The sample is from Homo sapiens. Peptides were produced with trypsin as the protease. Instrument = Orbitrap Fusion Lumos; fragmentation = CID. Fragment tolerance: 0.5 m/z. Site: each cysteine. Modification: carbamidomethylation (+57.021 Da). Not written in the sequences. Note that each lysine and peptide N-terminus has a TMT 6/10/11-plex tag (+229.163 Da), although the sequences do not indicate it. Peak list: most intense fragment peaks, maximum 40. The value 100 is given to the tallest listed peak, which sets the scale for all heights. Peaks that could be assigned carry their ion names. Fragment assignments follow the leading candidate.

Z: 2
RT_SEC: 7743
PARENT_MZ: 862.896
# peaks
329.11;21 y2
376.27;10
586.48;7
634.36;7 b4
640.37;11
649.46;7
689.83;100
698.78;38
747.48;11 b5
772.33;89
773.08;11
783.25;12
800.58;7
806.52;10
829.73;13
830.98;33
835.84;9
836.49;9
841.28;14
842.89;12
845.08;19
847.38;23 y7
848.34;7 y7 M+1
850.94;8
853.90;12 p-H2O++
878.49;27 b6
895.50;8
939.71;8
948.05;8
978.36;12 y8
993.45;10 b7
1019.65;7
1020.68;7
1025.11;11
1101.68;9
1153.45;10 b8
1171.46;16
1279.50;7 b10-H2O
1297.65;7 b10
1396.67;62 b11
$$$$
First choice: EGAFLMDCGSVFY (high)
Modified residues: only the fixed ones | Formula: C75[13C]4H114N15[15N]O23S2 | Cleavages seen: 7 of 12 | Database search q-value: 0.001 | Protein: Protein transport protein Sec24B (SEC24B, O95487) | Location: 1156-1168 | Taxon: Homo sapiens | Termini: one end was not made by the enzyme | Order taken from the database: E1-F4, G9-S10, F12-Y13